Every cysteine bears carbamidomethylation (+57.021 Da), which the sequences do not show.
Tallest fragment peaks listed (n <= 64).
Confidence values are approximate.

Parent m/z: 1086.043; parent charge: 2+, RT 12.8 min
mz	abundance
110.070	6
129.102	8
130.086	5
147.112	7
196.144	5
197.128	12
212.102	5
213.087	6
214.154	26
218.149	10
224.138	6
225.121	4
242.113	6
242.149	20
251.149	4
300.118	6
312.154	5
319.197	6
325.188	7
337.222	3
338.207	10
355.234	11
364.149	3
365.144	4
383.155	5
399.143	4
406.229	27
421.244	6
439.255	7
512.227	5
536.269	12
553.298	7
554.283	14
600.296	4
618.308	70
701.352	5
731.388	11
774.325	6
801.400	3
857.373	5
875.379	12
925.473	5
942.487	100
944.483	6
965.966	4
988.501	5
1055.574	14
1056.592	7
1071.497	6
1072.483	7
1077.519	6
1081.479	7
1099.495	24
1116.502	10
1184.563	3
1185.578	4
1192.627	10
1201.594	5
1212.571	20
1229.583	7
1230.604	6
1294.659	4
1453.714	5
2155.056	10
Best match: QLLTDFCTHLPNLPDSTAK
P(correct): 99%
Elemental formula: C95H151N25O31S; Backbone bonds with an ion: 12 of 18; Observed mass: 2170.071 Da; Order taken from the database: Q1-L2, T4-F6, C7-T8, P11-N12, P14-D15
Matched peaks:
* 147.112 = y1
* 218.149 = y2
* 319.197 = y3
* 406.229 = y4
* 618.308 = y6
* 731.388 = y7
* 942.487 = y9
* 1055.574 = y10
* 1192.627 = y11
* 1453.714 = y13
* 242.149 = b2
* 355.234 = b3
* 1116.502 = b9
* 1229.583 = b10
* 129.102 = y1-H2O
* 130.086 = y1-NH3
* 600.296 = y6-H2O
* 224.138 = b2-H2O
* 225.121 = b2-NH3
* 337.222 = b3-H2O
* 338.207 = b3-NH3
* 439.255 = b4-NH3
* 553.298 = b5-H2O
* 554.283 = b5-NH3
* 701.352 = b6-NH3
* 1099.495 = b9-NH3
* 1212.571 = b10-NH3
* 214.154 = a2
* 1201.594 = a10
* 1077.519 = parent-NH3²⁺
* 212.102 = internal-PN
* 213.087 = internal-PD
* 251.149 = internal-HL
* 300.118 = internal-PDS
* 325.188 = internal-LPN
* 364.149 = internal-TDF
* 399.143 = internal-CTH
* 512.227 = internal-CTHL
* 110.070 = imm(H)

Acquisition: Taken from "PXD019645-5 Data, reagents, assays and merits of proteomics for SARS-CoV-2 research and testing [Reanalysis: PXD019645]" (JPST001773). The peptides result from digestion with trypsin. Recorded on Orbitrap Fusion Lumos.